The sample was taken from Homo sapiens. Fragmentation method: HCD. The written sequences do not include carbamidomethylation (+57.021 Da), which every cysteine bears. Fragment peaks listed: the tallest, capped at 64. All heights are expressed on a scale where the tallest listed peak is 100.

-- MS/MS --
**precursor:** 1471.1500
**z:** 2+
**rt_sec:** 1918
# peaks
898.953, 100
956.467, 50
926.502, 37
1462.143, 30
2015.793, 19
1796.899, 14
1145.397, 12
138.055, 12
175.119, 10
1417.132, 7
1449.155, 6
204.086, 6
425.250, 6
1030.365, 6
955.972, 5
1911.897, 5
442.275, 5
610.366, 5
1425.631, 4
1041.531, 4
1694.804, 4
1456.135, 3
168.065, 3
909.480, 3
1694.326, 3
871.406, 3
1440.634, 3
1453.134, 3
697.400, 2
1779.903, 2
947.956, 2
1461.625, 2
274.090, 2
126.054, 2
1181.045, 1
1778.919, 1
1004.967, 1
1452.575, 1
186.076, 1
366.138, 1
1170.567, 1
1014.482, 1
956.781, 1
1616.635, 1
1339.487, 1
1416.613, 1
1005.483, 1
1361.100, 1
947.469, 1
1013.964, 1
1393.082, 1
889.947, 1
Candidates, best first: {"YGSGGCFWDN[+0.9840]GHLYREDQTSPAPGLR": "confident, 99%"}
Theoretical neutral mass: 2940.2886 Da; From protein: Phosphoinositide-3-kinase-interacting protein 1 (PIK3IP1, Q96FE7); Organism: Homo sapiens; Neutral mass: 2940.285 Da; Order not shown by the fragments: Y1-G2, S3-D9, G11-H12, Y14-R15, Q18-T19, P21-A22, P23-L25
Matched peaks:
| m/z | ion |
|---|---|
| 175.119 | y1 |
| 442.275 | y4 |
| 610.366 | y6 |
| 697.400 | y7 |
| 926.502 | y9 |
| 1041.531 | y10 |
| 1170.567 | y11 |
| 1796.899 | y16 |
| 898.953 | y16++ |
| 956.467 | y17++ |
| 1361.100 | y24++ |
| 1030.365 | b9 |
| 1145.397 | b10 |
| 1339.487 | b12 |
| 1452.575 | b13 |
| 2015.793 | b17 |
| 425.250 | y4-NH3 |
| 909.480 | y9-NH3 |
| 889.947 | y16-H2O++ |
| 947.469 | y17-H2O++ |
| 947.956 | y17-NH3++ |
| 1004.967 | y18-H2O++ |
| 1462.143 | parent-H2O++ |